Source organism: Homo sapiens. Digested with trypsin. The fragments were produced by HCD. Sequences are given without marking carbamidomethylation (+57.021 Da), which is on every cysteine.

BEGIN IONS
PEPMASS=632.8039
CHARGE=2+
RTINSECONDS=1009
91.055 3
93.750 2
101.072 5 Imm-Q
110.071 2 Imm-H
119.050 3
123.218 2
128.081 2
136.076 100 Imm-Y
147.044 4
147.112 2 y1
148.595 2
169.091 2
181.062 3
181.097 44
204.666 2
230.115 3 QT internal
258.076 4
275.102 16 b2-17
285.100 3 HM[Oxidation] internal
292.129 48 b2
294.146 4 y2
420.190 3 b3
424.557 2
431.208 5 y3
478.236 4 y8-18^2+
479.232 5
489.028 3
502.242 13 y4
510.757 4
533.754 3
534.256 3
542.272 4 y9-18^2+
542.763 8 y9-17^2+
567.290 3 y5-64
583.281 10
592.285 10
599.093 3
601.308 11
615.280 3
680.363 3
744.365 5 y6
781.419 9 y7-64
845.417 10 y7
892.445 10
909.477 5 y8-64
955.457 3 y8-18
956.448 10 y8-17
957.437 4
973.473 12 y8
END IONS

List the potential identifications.
YQQTLEAHM[Oxidation]K - 99%